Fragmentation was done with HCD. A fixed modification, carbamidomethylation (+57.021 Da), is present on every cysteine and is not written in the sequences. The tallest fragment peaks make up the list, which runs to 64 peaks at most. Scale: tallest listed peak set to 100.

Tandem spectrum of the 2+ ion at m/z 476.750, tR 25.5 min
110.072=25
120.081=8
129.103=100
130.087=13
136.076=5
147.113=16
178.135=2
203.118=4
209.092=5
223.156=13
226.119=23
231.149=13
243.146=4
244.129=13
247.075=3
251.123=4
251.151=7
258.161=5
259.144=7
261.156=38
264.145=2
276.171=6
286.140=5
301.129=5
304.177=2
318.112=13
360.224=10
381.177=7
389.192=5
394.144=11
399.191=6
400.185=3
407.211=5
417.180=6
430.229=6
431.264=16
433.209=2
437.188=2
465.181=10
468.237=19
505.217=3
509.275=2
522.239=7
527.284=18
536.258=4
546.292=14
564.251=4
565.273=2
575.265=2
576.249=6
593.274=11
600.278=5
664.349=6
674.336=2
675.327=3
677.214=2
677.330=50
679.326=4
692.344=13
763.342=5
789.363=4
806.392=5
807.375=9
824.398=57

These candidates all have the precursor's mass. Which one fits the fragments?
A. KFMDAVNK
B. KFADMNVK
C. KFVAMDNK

Pick A, KFMDAVNK.

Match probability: 99%
Assigned peaks:
147.113: y1 +K
261.156: y2 +N
360.224: y3 +V
431.264: y4 +A
546.292: y5 +D
677.330: y6 +M
824.398: y7 +F
276.171: b2 +KF
407.211: b3 +M
522.239: b4 +D
593.274: b5 +A
692.344: b6 +V
806.392: b7 +N
129.103: y1-H2O
130.087: y1-NH3
243.146: y2-H2O
244.129: y2-NH3
807.375: y7-NH3
258.161: b2-H2O
259.144: b2-NH3
505.217: b4-NH3
575.265: b5-H2O
576.249: b5-NH3
674.336: b6-H2O
789.363: b7-NH3
664.349: a6
468.237: precursor-NH3++
247.075: int MD
286.140: int DAV
318.112: int MDA
394.144: int FMD
400.185: int DAVN
417.180: int MDAV
465.181: int FMDA
120.081: immonium F